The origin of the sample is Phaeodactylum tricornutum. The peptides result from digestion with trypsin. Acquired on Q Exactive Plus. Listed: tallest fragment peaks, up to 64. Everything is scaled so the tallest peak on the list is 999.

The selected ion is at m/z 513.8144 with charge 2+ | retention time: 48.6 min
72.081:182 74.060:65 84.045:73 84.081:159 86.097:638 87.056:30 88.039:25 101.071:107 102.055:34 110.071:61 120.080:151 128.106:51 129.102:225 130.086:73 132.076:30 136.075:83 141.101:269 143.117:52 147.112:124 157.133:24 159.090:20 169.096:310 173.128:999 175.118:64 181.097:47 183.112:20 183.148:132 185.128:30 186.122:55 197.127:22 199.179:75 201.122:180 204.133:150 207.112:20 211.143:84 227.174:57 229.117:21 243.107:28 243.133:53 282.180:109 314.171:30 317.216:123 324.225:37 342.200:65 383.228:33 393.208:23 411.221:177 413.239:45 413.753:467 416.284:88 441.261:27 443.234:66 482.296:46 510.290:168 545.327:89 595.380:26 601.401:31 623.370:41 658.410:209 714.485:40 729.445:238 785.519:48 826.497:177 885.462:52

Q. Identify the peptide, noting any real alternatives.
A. TVPALEVLGK
P(correct): 0.99

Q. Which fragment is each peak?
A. 173.128 a2, 86.097 imm(L/I), 413.753 y8 2+, 169.096 PA internal, 141.101 PA-CO internal, 729.445 y7, 129.102 y1-H2O, 658.410 y6, 72.081 imm(V), 201.122 b2, 411.221 PALE internal, 826.497 y8, 510.290 PALEV internal, 84.081 imm(K-NH3), 204.133 y2, 147.112 y1, 317.216 y3, 282.180 PAL internal, 545.327 y5, 416.284 y4, 130.086 y1-NH3, 84.045 imm(E-H2O), 342.200 LEV internal, 74.060 a1, 186.122 y2-H2O, 243.133 LE internal, 482.296 b5, 413.239 ALEV internal, 623.370 PALEVL internal, 102.055 imm(E), 185.128 AL internal, 314.171 ALE internal, 157.133 AL-CO internal, 197.127 VP internal, 229.117 EV internal, 183.112 b2-H2O

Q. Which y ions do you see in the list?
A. y1, y2, y3, y4, y5, y6, y7 and y8.

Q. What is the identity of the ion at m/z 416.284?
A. The signal at m/z 416.284 is annotated y4: the last 4 residues (VLGK), charge 1+.

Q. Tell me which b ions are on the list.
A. b2 and b5.